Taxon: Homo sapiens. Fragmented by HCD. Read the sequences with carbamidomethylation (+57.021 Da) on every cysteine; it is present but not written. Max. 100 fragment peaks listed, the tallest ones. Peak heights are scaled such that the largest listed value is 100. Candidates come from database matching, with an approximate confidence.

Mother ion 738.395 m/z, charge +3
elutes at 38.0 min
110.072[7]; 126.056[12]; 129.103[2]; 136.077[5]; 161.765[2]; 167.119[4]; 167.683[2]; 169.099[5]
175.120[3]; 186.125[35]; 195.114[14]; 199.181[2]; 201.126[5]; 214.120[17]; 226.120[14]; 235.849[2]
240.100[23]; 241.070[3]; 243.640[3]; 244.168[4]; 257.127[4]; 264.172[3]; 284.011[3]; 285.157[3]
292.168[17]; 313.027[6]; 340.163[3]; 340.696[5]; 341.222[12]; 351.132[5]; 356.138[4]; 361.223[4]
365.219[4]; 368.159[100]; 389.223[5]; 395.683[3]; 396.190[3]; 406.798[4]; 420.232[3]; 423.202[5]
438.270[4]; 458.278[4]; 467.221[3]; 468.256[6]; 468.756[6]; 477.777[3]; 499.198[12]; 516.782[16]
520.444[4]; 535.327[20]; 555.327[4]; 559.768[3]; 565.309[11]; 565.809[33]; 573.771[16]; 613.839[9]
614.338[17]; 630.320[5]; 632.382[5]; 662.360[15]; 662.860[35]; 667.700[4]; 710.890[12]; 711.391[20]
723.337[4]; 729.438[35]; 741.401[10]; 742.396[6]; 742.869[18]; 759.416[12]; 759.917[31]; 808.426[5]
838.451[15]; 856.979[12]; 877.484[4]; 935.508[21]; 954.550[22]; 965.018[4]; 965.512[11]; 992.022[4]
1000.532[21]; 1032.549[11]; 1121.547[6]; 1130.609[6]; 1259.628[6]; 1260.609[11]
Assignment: WRPAQGPPPPPPPPGPAARGGR
Posterior probability: 0.90
Elemental formula: C101H153N33O24; Bonds covered: 10 of 21; Residues the ladder does not order: W1-G6, G15-G21
Labelled peaks: y1 175.12 | y8 741.40 | y9 838.45 | y10 935.51 | y10^2+ 468.26 | y11 1032.55 | y11^2+ 516.78 | y12^2+ 565.31 | y13^2+ 613.84 | y14^2+ 662.36 | y15^2+ 710.89 | y16^2+ 759.42 | b3-17 423.20 | b6-17^2+ 340.16 | y10^2+ isotope 468.76 | y15^2+ isotope 711.39